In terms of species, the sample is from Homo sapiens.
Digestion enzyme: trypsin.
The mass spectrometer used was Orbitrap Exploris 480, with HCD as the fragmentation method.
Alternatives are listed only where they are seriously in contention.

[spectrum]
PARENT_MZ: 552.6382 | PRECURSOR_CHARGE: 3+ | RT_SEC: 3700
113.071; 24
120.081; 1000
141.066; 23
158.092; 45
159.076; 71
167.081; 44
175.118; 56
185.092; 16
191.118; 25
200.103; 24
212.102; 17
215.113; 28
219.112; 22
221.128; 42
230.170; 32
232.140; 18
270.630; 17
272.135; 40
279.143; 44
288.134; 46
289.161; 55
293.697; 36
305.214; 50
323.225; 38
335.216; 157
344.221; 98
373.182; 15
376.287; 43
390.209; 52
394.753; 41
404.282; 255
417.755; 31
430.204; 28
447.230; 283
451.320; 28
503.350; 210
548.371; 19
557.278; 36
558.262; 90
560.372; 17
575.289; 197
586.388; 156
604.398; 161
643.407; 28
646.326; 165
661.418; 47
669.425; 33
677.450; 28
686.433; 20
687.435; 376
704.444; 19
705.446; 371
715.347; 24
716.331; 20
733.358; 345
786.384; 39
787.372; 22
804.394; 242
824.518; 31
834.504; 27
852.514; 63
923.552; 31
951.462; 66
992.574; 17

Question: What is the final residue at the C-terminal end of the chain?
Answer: Arginine (R).

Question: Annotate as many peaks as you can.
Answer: 120.081 Imm-F; 687.435 b4-H2O; 705.446 b4; 733.358 y8; 447.230 y5; 404.282 b1; 804.394 y9; 503.350 b2; 575.289 y6; 646.326 y7; 604.398 b3; 586.388 b3-H2O; 558.262 y6-NH3; 159.076 int(AS); 951.462 y10; 852.514 b5; 175.118 y1; 289.161 y3; 390.209 y4; 305.214 intact tag; 158.092 y1-NH3; 279.143 y6-H2O++; 376.287 a1; 272.135 y3-NH3; 786.384 y9-H2O; 557.278 y6-H2O; 824.518 a5; 923.552 b6; 677.450 a4; 430.204 y5-NH3; 215.113 y2-NH3; 834.504 b5-H2O; 191.118 int(FA-CO); 200.103 int(AQ); 715.347 y8-H2O; 141.066 int(AS-H2O); 787.372 y9-NH3; 219.112 int(FA); 716.331 y8-NH3; 232.140 y2; 992.574 b7-H2O; 373.182 y4-NH3

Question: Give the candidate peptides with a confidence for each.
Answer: [+304.2071]-VVTTFASAQGTGGR
Confidence: very strong